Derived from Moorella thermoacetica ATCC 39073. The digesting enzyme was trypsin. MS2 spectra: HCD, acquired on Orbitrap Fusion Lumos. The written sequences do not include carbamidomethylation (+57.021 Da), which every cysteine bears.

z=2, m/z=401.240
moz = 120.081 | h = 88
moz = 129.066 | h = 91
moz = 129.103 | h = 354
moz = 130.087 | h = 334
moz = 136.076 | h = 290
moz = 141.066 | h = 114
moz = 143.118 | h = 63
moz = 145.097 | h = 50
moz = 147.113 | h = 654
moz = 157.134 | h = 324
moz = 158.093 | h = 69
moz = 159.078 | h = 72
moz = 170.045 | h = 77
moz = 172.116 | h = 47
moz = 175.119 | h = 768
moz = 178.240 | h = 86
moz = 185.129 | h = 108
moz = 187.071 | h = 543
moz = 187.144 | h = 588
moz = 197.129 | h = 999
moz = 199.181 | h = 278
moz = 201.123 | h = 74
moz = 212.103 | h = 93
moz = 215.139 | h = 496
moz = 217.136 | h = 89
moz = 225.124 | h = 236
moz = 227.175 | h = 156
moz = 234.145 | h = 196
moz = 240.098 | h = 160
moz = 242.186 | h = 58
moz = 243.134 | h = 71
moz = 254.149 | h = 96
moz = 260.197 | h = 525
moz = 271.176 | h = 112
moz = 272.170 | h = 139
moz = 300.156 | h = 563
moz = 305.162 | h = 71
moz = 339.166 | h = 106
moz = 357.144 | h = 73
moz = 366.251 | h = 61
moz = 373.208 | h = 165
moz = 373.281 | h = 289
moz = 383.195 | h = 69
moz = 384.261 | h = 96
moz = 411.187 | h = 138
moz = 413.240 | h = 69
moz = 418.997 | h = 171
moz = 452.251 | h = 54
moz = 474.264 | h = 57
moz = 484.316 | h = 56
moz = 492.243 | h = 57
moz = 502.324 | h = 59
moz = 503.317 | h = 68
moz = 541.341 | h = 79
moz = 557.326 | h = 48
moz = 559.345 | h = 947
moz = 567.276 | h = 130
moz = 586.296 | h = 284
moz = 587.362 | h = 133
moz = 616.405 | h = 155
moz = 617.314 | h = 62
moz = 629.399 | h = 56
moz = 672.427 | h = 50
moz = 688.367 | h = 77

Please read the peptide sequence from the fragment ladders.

The precursor ion at m/z 401.240 carries charge 2+, so its neutral mass is 800.465 Da.

y series read C-terminus first; origin at water plus a proton (19.018):
y1 147.113: +128.095 = K
y2 260.197: +113.084 = L/I
y3 373.281: +113.084 = L/I
y4 502.324: +129.043 = E
y5 559.345: +57.021 = G
y6 672.427: +113.082 = L/I
Beyond the last y ion, up to the whole peptide (MH+): 129.05 = E

The b-ion series, read from the N-terminus, with a start of 1.007 (one proton):
b2 243.134: +242.127 = a gap, perhaps E + L/I, or K + N
b3 300.156: +57.022 = G

The matched peptide reads ELGEIIK and has a calculated mass of 800.464 Da. The mass differences alone cannot distinguish L from I.

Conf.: confident
Fragment ions: 129.103 y(1)-18; 130.087 y(1)-17; 147.113 y(1); 215.139 a(2); 225.124 b(2)-18; 242.186 y(2)-18; 243.134 b(2); 260.197 y(2); 300.156 b(3); 373.281 y(3); 411.187 b(4)-18; 413.240 internal LGEI; 484.316 y(4)-18; 502.324 y(4); 559.345 y(5); 672.427 y(6)